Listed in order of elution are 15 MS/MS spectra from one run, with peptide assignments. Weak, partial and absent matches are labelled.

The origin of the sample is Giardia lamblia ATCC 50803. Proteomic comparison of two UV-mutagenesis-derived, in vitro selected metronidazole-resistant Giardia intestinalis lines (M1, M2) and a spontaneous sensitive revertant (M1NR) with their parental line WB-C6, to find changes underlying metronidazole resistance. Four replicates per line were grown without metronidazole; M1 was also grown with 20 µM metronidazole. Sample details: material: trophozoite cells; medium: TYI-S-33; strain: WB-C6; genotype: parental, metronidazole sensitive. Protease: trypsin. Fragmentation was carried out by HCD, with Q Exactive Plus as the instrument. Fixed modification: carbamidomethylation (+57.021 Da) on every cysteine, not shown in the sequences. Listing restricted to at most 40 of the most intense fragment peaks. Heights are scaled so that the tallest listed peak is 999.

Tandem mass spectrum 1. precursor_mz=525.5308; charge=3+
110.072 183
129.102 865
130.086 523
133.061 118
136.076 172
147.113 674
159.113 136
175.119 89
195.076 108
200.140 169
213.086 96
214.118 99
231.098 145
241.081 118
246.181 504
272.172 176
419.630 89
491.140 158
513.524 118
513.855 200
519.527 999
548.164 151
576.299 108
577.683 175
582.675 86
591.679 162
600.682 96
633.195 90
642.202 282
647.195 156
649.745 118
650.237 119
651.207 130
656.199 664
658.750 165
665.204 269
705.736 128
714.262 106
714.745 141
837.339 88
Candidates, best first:
1. EETNENEDNSEVK plus a calcium ion in place of two protons (+37.947 Da), site not determined	40%
2. none of these	60%
Precursor neutral mass: 1573.571 Da
Ions assigned: {"129.102": "y(1)-H2O", "130.086": "y(1)-NH3", "147.113": "y(1)", "231.098": "a(2)", "241.081": "b(2)-H2O", "246.181": "y(2)", "519.527": "p-H2O+++", "576.299": "y(5)", "649.745": "y(11)-H2O++", "650.237": "y(11)-NH3++", "658.750": "y(11)++", "714.262": "y(12)-H2O++", "714.745": "y(12)-NH3++"}

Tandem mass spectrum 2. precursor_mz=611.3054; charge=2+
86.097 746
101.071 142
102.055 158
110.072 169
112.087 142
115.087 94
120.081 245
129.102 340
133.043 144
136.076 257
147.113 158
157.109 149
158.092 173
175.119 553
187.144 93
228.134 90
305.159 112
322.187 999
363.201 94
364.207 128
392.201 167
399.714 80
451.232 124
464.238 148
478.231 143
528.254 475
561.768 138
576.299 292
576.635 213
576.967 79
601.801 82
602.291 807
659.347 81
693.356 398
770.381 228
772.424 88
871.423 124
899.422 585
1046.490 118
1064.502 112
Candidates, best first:
1. RQQDIEEFR with an M+1 precursor	99%
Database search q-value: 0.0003
Protein match: SALP-1 (GL50803_004410, E2RUA1)
Residues: 121-129
Precursor neutral mass: 1220.596 Da (M+1 peak)
Ions assigned: {"86.097": "Imm-L/I", "101.071": "Imm-Q", "102.055": "Imm-E", "112.087": "Imm-R-NH3", "120.081": "Imm-F", "157.109": "y(1)-H2O", "158.092": "y(1)-NH3", "175.119": "y(1)", "305.159": "y(2)-NH3", "322.187": "y(2)", "451.232": "y(3)", "528.254": "b(4)", "601.801": "p-H2O++", "602.291": "p-NH3++", "693.356": "y(5)", "770.381": "b(6)", "871.423": "a(7)", "899.422": "b(7)", "1046.490": "b(8)", "1064.502": "y(8)"}

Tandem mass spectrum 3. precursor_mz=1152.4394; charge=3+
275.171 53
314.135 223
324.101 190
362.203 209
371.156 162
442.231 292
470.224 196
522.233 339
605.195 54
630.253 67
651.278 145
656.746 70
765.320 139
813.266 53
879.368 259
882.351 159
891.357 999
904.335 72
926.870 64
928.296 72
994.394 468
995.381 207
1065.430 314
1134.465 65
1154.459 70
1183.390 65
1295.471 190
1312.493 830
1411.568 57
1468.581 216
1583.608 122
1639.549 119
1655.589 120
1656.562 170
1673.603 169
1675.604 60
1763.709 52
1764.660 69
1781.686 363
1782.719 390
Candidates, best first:
1. YCSQCNDTGNSNSGGAPTDGVCSADNNECSQK with an M+1 precursor	98%
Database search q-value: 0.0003
Protein match: VSP (GL50803_00137707, A8BBH5)
Residues: 47-78
Precursor neutral mass: 3454.296 Da (M+1 peak)
Ions assigned: {"275.171": "y(2)", "314.135": "internal PTD", "324.101": "b(2)", "362.203": "y(3)", "371.156": "internal PTDG", "470.224": "internal PTDGV", "522.233": "y(4)", "630.253": "internal PTDGVC", "651.278": "y(5)", "656.746": "y(11)++", "765.320": "y(6)", "813.266": "b(6)", "879.368": "y(7)", "882.351": "y(16)-H2O++", "891.357": "y(16)++", "926.870": "y(17)++", "928.296": "b(7)", "994.394": "y(8)", "1065.430": "y(9)", "1134.465": "y(10)-H2O", "1183.390": "b(10)-NH3", "1295.471": "y(11)-NH3", "1312.493": "y(11)", "1411.568": "y(12)", "1468.581": "y(13)", "1583.608": "y(14)", "1655.589": "b(16)-H2O", "1656.562": "b(16)-NH3", "1673.603": "b(16)", "1763.709": "y(16)-H2O", "1764.660": "y(16)-NH3", "1781.686": "y(16)"}

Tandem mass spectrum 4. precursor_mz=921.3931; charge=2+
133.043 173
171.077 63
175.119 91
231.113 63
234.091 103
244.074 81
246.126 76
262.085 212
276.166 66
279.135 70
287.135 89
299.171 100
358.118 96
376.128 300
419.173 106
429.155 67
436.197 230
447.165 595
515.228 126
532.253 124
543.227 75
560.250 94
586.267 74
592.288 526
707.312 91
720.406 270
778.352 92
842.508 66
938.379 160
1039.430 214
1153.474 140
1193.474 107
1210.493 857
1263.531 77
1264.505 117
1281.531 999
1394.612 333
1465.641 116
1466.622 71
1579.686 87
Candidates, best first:
1. CTNALAGNTCADGVCTR with an M+1 precursor	99%
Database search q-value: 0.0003
Precursor neutral mass: 1840.772 Da (M+1 peak)
Ions assigned: {"133.043": "a(1)", "175.119": "y(1)", "234.091": "a(2)", "244.074": "b(2)-H2O", "262.085": "b(2)", "276.166": "y(2)", "287.135": "internal TNA", "299.171": "internal NAL", "358.118": "b(3)-H2O", "376.128": "b(3)", "419.173": "y(3)-NH3", "429.155": "b(4)-H2O", "436.197": "y(3)", "447.165": "b(4)", "532.253": "a(5)", "543.227": "b(5)-NH3", "560.250": "b(5)", "592.288": "y(5)", "707.312": "y(6)", "778.352": "y(7)", "938.379": "y(8)", "1039.430": "y(9)", "1153.474": "y(10)", "1193.474": "y(11)-NH3", "1210.493": "y(11)", "1263.531": "y(12)-H2O", "1264.505": "y(12)-NH3", "1281.531": "y(12)", "1394.612": "y(13)", "1465.641": "y(14)", "1579.686": "y(15)"}

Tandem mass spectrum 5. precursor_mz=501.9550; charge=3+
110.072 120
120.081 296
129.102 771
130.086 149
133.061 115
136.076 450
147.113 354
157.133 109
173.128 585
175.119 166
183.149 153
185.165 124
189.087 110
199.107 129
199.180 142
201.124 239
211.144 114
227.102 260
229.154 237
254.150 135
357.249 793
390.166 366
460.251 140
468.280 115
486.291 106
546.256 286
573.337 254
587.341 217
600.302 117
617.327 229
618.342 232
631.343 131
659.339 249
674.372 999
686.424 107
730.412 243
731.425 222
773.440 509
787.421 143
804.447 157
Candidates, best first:
1. VKPEYIVSTEPLK with an M+1 precursor	99%
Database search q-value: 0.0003
Protein match: Selenocysteine-specific translation elongation factor (GL50803_0017460, A8B9S8)
Residues: 395-407
Precursor neutral mass: 1502.843 Da (M+1 peak)
Ions assigned: {"129.102": "y(1)-H2O", "130.086": "y(1)-NH3", "136.076": "Imm-Y", "147.113": "y(1)", "189.087": "internal ST", "199.107": "internal PE-CO", "211.144": "b(2)-NH3", "227.102": "internal PE", "357.249": "y(3)", "390.166": "internal PEY", "468.280": "y(4)-H2O", "486.291": "y(4)", "587.341": "y(5)", "600.302": "b(5)-NH3", "617.327": "b(5)", "674.372": "y(6)", "730.412": "b(6)", "773.440": "y(7)"}

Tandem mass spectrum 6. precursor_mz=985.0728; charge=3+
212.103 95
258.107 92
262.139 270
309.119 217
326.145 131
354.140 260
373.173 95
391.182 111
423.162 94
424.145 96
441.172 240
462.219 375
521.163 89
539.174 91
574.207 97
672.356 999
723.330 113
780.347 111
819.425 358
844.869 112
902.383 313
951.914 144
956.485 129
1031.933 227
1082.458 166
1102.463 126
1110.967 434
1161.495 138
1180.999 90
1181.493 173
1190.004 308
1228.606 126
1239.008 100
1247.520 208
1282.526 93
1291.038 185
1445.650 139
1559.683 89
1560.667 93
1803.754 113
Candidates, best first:
1. EGANSDGTGTCVDENGCGNTHFPIAEDK with an M+1 precursor	99%
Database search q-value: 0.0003
Precursor neutral mass: 2952.197 Da (M+1 peak)
Ions assigned: {"258.107": "b(3)", "262.139": "y(2)", "354.140": "b(4)-H2O", "373.173": "y(3)-H2O", "391.182": "y(3)", "441.172": "b(5)-H2O", "462.219": "y(4)", "574.207": "b(6)", "672.356": "y(6)", "723.330": "y(13)++", "780.347": "y(14)++", "819.425": "y(7)", "844.869": "y(15)++", "902.383": "y(16)++", "951.914": "y(17)++", "956.485": "y(8)", "1031.933": "y(18)++", "1082.458": "y(19)++", "1102.463": "y(20)-NH3++", "1110.967": "y(20)++", "1161.495": "y(21)++", "1180.999": "y(22)-H2O++", "1181.493": "y(22)-NH3++", "1190.004": "y(22)++", "1228.606": "y(11)", "1239.008": "y(23)-NH3++", "1247.520": "y(23)++", "1282.526": "y(24)-NH3++", "1291.038": "y(24)++", "1445.650": "y(13)", "1559.683": "y(14)", "1803.754": "y(16)"}

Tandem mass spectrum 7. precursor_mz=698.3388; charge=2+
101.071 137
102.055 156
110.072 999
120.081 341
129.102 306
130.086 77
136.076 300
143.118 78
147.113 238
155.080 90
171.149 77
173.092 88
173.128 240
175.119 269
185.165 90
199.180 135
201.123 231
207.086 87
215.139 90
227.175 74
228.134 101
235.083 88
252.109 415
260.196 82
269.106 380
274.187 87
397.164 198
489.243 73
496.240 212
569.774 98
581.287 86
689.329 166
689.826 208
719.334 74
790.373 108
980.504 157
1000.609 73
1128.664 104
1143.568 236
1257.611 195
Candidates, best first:
1. HNYSELAEYLR with an M+1 precursor	85%
2. none of these	15%
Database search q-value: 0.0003
Protein match: Ankyrin repeat protein 1 (GL50803_004767, A0A644F929)
Residues: 170-180
Precursor neutral mass: 1394.663 Da (M+1 peak)
Ions assigned: {"102.055": "Imm-E", "110.072": "Imm-H", "136.076": "Imm-Y", "175.119": "y(1)", "235.083": "b(2)-NH3", "252.109": "b(2)", "397.164": "b(3)-H2O", "689.329": "p-NH3++", "689.826": "p-NH3++ isotope", "980.504": "y(8)", "1143.568": "y(9)", "1257.611": "y(10)"}

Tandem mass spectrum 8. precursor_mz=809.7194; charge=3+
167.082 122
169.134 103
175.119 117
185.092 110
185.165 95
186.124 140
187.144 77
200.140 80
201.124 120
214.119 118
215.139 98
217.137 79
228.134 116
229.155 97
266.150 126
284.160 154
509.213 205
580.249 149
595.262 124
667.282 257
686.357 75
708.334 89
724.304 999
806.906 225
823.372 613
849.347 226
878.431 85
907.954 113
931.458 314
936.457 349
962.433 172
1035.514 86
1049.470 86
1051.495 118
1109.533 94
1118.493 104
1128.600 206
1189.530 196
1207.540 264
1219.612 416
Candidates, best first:
1. AHEYFSNLSSAPSVIVGSASSCR with an M+1 precursor	99%
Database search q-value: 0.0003
Protein match: Metalloendopeptidase (GL50803_009508, A8BNI1)
Residues: 1135-1157
Precursor neutral mass: 2426.136 Da (M+1 peak)
Ions assigned: {"167.082": "internal PS-H2O", "175.119": "y(1)", "185.092": "internal PS", "200.140": "internal NL-CO", "201.124": "internal LS", "228.134": "internal NL", "266.150": "internal PSV-H2O", "284.160": "internal PSV", "509.213": "y(4)", "580.249": "y(5)", "595.262": "b(11)-H2O++", "667.282": "y(6)", "724.304": "y(7)", "823.372": "y(8)", "849.347": "b(7)", "936.457": "y(9)", "962.433": "b(8)", "1035.514": "y(10)", "1049.470": "b(9)", "1109.533": "y(21)++", "1118.493": "b(10)-H2O", "1189.530": "b(11)-H2O", "1207.540": "b(11)", "1219.612": "y(12)"}

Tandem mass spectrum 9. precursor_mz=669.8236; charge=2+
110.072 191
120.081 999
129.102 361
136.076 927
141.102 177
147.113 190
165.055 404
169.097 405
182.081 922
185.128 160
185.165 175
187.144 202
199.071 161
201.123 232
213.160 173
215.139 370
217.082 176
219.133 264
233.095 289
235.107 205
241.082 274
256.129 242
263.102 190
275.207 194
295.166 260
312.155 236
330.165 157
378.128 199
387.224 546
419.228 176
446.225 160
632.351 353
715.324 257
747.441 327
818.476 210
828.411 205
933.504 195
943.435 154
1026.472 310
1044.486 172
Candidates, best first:
1. DKENEVLDTLY	98%
Mass error: -1.8 ppm
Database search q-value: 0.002
Protein match: Uncharacterized protein (GL50803_0017055, A8BNT2)
Residues: 304-314
Precursor neutral mass: 1337.633 Da
Specificity: one end was not made by the enzyme
Ions assigned: {"136.076": "Imm-Y", "182.081": "y(1)", "295.166": "y(2)", "312.155": "internal LDT-H2O", "330.165": "internal LDT", "715.324": "b(6)", "828.411": "b(7)", "943.435": "b(8)", "1026.472": "b(9)-H2O", "1044.486": "b(9)"}

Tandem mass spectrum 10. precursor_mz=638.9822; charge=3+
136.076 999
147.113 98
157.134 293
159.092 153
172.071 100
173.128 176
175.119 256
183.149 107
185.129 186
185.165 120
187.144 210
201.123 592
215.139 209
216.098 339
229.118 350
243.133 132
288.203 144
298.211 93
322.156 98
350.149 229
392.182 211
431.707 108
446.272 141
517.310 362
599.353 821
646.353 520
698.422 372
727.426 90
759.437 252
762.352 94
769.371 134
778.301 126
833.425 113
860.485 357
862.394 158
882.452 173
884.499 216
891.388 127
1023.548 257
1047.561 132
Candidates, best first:
1. SQMSDTQIYTIEASALR with an M+1 precursor	99%
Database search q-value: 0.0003
Protein match: Axoneme-associated protein GASP-180 (GL50803_0013475, A0A644F9I4)
Precursor neutral mass: 1913.925 Da (M+1 peak)
Ions assigned: {"136.076": "Imm-Y", "157.134": "internal AL-CO", "175.119": "y(1)", "185.129": "internal AL", "187.144": "internal TI-CO", "215.139": "internal TI", "216.098": "b(2)", "243.133": "internal IE", "288.203": "y(2)", "446.272": "y(4)", "517.310": "y(5)", "646.353": "y(6)", "759.437": "y(7)", "778.301": "b(7)", "860.485": "y(8)", "891.388": "b(8)", "1023.548": "y(9)"}

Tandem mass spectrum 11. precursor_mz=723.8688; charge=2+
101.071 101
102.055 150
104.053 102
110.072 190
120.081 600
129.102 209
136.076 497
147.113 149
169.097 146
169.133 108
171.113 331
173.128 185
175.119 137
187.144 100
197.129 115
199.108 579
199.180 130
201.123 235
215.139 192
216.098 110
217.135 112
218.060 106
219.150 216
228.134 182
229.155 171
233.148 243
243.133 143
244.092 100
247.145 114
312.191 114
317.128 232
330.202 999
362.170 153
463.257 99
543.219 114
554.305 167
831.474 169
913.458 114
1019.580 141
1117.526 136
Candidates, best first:
1. FVDPVGGPNYAPTL	65%
2. none of these	35%
Precursor neutral mass: 1445.723 Da
Ions assigned: {"120.081": "Imm-F", "136.076": "Imm-Y", "215.139": "y(2)-H2O", "219.150": "a(2)", "233.148": "y(2)", "247.145": "b(2)", "312.191": "y(3)-H2O", "330.202": "y(3)", "362.170": "b(3)", "1117.526": "b(11)"}

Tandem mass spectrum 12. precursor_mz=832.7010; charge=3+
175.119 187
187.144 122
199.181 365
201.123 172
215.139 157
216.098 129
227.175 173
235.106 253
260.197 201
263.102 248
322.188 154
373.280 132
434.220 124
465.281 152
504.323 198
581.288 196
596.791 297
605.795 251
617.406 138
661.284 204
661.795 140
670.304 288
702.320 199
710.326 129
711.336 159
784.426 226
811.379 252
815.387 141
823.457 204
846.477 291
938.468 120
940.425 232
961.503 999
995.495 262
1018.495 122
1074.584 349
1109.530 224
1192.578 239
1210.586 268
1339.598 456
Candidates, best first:
1. DFIGCDTYIAPSSQETEFMQR with an M+1 precursor	90%
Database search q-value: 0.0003
Protein match: Spastin (GL50803_0094322, A8BHB1)
Residues: 683-703
Precursor neutral mass: 2495.081 Da (M+1 peak)
Ions assigned: {"175.119": "y(1)", "235.106": "a(2)", "263.102": "b(2)", "434.220": "y(3)", "581.288": "y(4)", "661.795": "y(11)-NH3++", "670.304": "y(11)++", "710.326": "y(5)", "711.336": "y(5) isotope", "811.379": "y(6)", "940.425": "y(7)", "1339.598": "y(11)"}

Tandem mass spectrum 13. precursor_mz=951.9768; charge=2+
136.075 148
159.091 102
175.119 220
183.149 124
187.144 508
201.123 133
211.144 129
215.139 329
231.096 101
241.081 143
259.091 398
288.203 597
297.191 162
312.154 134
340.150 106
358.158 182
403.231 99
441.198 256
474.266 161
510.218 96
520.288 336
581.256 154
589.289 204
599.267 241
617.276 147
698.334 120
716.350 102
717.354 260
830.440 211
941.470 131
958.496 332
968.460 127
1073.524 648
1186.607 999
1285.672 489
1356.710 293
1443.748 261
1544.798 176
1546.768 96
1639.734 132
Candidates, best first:
1. EEVTSAVLDQLQDADLR with an M+1 precursor	99%
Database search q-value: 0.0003
Protein match: Uncharacterized protein (GL50803_0034094, A8B480)
Residues: 66-82
Precursor neutral mass: 1901.939 Da (M+1 peak)
Ions assigned: {"175.119": "y(1)", "201.123": "internal VT", "231.096": "a(2)", "241.081": "b(2)-H2O", "259.091": "b(2)", "288.203": "y(2)", "340.150": "b(3)-H2O", "358.158": "b(3)", "403.231": "y(3)", "441.198": "b(4)-H2O", "474.266": "y(4)", "589.289": "y(5)", "599.267": "b(6)-H2O", "617.276": "b(6)", "698.334": "b(7)-H2O", "716.350": "b(7)", "717.354": "y(6)", "830.440": "y(7)", "941.470": "y(8)-NH3", "958.496": "y(8)", "1073.524": "y(9)", "1186.607": "y(10)", "1285.672": "y(11)", "1356.710": "y(12)", "1443.748": "y(13)", "1544.798": "y(14)"}

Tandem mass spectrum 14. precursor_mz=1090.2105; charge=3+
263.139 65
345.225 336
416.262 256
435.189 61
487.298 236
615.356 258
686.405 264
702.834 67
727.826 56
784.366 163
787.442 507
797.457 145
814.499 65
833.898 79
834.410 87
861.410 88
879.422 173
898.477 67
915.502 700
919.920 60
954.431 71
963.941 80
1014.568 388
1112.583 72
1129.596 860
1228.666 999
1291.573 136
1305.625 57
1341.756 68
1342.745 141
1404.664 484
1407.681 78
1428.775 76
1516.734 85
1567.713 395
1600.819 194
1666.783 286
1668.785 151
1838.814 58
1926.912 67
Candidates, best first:
1. VLEDEGVHPEDAIYVGDSIVDVQTAQAAGLR with an M+2 precursor	99%
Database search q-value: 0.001
Protein match: Phosphoglycolate phosphatase (GL50803_0014841, A8BXV6)
Residues: 160-190
Precursor neutral mass: 3267.610 Da (M+2 peak)
Ions assigned: {"263.139": "internal YV", "345.225": "y(3)", "416.262": "y(4)", "435.189": "internal YVGD", "487.298": "y(5)", "615.356": "y(6)", "686.405": "y(7)", "702.834": "b(13)++", "784.366": "b(14)++", "787.442": "y(8)", "833.898": "b(15)++", "861.410": "b(8)-H2O", "879.422": "b(8)", "898.477": "y(9)-NH3", "915.502": "y(9)", "919.920": "b(17)++", "954.431": "b(18)-H2O++", "1014.568": "y(10)", "1112.583": "y(11)-NH3", "1129.596": "y(11)", "1228.666": "y(12)", "1291.573": "b(12)", "1341.756": "y(13)", "1404.664": "b(13)", "1428.775": "y(14)", "1567.713": "b(14)", "1600.819": "y(16)", "1666.783": "b(15)", "1838.814": "b(17)"}

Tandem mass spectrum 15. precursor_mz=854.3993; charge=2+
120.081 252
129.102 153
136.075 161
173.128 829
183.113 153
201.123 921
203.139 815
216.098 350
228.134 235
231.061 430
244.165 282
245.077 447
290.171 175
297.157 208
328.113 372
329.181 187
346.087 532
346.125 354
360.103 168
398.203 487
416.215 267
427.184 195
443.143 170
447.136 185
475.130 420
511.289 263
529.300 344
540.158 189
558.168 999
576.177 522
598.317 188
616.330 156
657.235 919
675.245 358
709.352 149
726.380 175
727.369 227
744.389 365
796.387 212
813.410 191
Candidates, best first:
1. DDDETVSQSLTNLSLA	90%
Mass error: -0.4 ppm
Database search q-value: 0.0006
Protein match: Ankyrin repeat protein 1 (GL50803_009030, A8BXV9)
Residues: 186-201
Precursor neutral mass: 1706.784 Da
Specificity: one end was not made by the enzyme
Ions assigned: {"203.139": "y(2)", "231.061": "b(2)", "290.171": "y(3)", "328.113": "internal DET-H2O", "329.181": "internal QSL", "346.087": "b(3)", "346.125": "internal DET", "360.103": "internal DDE", "416.215": "internal TVSQ", "447.136": "a(4)", "475.130": "b(4)", "558.168": "b(5)-H2O", "576.177": "b(5)", "657.235": "b(6)-H2O", "675.245": "b(6)"}